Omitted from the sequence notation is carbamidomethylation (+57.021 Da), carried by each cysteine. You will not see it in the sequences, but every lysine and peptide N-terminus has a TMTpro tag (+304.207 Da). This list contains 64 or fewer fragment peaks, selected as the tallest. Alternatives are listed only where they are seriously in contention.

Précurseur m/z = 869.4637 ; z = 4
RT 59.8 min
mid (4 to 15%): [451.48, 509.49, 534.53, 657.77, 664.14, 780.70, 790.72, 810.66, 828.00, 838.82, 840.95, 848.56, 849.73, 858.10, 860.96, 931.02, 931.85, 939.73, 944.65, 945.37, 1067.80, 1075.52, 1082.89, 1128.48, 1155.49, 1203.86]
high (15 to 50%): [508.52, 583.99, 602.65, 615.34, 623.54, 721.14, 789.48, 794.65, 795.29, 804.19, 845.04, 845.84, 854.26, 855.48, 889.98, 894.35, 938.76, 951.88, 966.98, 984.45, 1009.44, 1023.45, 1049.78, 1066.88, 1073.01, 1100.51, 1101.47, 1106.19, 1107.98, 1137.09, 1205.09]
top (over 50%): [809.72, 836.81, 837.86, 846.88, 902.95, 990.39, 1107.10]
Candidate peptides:
* KTQTVCNFTDGALVQHQEWDGK 0.99
Molecular formula: C134[13C]21H243N35[15N]6O46S; Calculated mass: 3473.8183 Da; Backbone bonds with an ion: 14 of 21; Source protein: Fatty acid-binding protein 5 (FABP5, Q01469); Taxon: Homo sapiens; Precursor neutral mass: 3473.826 Da
Marked peaks:
y1	451.48
y2	508.52
y3	623.54
y4	809.72
y5	938.76
y7	1203.86
y7^2	602.65
y12^2	836.81
y13^2	894.35
y14^2	944.65
y16^2	1075.52
y17^2	1155.49
b6^2	664.14
b7^2	721.14
b8^2	794.65
b10^2	902.95
b13^2	1023.45
b14^2	1073.01
b15^2	1137.09
b17^3	846.88
y6-17	1049.78
b12^2 or b3	966.98
y2 M+1	509.49
y4 M+1	810.66
y5 M+1	939.73

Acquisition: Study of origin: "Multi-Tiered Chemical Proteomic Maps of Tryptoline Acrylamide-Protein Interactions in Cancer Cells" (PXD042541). Origin (species): Homo sapiens. The sample: strain: Ramos; material: cells. Digestion was done with trypsin. Fragmentation technique: CID. Fragments were measured at unit resolution, so match them within 0.5 m/z.